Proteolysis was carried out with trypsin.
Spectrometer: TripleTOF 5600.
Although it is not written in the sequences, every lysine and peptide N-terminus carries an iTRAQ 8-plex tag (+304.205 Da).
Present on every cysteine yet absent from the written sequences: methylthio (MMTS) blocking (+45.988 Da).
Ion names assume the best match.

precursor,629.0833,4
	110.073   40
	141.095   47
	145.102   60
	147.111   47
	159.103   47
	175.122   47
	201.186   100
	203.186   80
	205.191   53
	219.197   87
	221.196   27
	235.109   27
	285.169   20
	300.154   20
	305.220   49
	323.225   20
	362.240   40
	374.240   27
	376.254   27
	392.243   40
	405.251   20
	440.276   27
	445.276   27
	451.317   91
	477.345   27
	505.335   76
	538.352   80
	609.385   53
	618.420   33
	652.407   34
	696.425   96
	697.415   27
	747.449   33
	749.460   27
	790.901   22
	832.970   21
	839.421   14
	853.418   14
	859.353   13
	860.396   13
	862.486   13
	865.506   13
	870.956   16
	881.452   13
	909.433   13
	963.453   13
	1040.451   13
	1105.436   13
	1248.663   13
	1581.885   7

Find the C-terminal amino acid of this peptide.
Lysine, K.

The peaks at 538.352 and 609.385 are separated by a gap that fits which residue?
Spacing 71.033 -> alanine (A), residue mass 71.037.

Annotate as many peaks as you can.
{"696.425": "y4", "451.317": "y1", "538.352": "y2", "505.335": "b2", "609.385": "y3", "392.243": "b1", "110.073": "immonium H", "618.420": "b3", "747.449": "b4", "300.154": "int(LEG)", "405.251": "y5²⁺"}

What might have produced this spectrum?
SLLEGQEDHYNNLSASK, probability 99%

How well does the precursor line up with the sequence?
The theoretical m/z is 629.0828, which gives an error of +0.9 ppm.

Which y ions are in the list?
y1, y2, y3, y4 and y5.

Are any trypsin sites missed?
It has none.

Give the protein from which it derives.
Keratin, type I cytoskeletal 19 (KRT19, P08727), residues 382 to 398.